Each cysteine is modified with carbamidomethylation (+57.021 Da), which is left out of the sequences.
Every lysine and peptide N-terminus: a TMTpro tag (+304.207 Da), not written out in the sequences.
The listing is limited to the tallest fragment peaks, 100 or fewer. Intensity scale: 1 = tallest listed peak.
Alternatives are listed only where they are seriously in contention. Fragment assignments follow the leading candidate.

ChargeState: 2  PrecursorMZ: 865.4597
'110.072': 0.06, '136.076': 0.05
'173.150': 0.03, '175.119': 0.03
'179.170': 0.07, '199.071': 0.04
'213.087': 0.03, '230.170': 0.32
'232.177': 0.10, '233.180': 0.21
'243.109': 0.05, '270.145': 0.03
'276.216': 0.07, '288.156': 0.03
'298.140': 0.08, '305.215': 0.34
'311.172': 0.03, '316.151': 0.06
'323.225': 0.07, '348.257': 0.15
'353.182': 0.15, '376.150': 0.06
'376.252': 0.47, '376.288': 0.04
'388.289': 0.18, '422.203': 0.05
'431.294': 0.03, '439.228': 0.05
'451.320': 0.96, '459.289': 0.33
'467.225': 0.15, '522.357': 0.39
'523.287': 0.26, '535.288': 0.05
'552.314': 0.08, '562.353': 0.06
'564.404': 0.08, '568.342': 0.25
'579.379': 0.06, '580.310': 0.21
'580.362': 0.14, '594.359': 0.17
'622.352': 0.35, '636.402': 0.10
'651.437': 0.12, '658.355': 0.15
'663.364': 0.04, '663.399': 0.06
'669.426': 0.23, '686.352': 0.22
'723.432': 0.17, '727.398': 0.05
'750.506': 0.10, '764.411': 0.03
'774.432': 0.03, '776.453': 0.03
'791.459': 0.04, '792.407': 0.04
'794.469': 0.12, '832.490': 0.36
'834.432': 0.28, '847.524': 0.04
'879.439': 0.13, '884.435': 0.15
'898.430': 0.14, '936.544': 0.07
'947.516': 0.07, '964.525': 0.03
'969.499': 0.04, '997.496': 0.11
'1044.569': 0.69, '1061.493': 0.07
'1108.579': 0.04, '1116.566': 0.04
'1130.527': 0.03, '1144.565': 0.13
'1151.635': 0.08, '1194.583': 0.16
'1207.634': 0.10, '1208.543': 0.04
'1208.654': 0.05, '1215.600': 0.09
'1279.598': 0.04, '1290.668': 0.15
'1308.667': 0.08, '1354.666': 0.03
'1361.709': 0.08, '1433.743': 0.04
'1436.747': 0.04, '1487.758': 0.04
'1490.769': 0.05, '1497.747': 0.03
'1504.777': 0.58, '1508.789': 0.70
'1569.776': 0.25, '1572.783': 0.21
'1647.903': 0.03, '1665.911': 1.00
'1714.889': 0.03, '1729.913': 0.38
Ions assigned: y1 451.320 | y6 1044.569 | b1 376.252 | y2 522.357 | p 1729.913 | y4 832.490 | b3-CH4SO 622.352 | cleaved tag 305.215 | b2-CH4SO 459.289 | b5-CH4SO 834.432 | b2 523.287 | y3 669.426 | b3 686.352 | a1 348.257 | a3 658.355 | y8-CH4SO 1290.668 | b5 898.430 | b7-CH4SO 1144.565 | b6-CH4SO 997.496 | y7 1207.634 | b8-CH4SO 1215.600 | b6 1061.493 | y5 947.516 | internal-YPD 376.150 | Imm-Y 136.076 | b8 1279.598 | y8 1354.666
First choice: AM(+15.99)YPDYFAK
Confidence in the match: 0.99
Next best: none found
PTMs: oxidation on M2; Precursor error: +0.4 ppm; Share of listed intensity explained: 45%; Bonds covered: 8 of 8; Species: Python bivittatus; Measured neutral mass: 1728.905 Da; Residues whose order the peaks leave open: none

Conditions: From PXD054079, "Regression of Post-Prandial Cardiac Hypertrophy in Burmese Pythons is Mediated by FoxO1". Sample species: Python bivittatus. Ventricle lysed in SDS buffer, reduced/alkylated, SP3 digestion with Lys-C/trypsin, TMTpro 16-plex labelling, high-pH reversed-phase fractionation into 12 fractions, nano C18 LC on Q Exactive HF-X, HCD MS2 data-dependent top-15. Recorded for this sample: material: heart ventricle tissue; mixed: pooled feeding timepoints (TMT multiplex). Protease: trypsin. MS used: Q Exactive HF-X. Where isotope peaks gave a fragment's charge, it was converted to its singly charged m/z.